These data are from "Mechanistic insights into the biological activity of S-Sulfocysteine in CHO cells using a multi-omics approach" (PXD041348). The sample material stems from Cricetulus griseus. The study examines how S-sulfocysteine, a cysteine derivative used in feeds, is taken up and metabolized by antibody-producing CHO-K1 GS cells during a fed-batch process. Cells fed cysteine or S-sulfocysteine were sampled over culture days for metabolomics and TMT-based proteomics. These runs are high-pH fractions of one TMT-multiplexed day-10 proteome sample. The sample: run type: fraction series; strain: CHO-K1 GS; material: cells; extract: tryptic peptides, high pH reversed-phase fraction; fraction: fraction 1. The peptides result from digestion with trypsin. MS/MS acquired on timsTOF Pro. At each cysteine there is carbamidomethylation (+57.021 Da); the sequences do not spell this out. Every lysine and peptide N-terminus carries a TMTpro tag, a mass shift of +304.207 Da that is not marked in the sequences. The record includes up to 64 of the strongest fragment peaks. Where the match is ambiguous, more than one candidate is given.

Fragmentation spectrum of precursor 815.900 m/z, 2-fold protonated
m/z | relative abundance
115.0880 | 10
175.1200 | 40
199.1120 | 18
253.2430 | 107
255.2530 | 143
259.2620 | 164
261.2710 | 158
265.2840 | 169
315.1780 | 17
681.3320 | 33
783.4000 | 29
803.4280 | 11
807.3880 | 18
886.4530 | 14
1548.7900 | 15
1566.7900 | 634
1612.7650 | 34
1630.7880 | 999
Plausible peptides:
- SSSDM[+15.9949]PETITSR - strong, 90%
Mods: oxidation on M5 | Elemental formula: C59[13C]7H112N16[15N]2O27S | Calculated monoisotopic mass: 1629.7841 Da | Intensity explained: 42% | Bonds covered: 3 of 11 | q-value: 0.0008 | Measured neutral mass: 1629.785 Da
Fragment matches: 175.1200 is y_1 | 803.4280 is y_7 | 681.3320 is b_4 | 807.3880 is precursor-17^2+ | 1630.7880 is precursor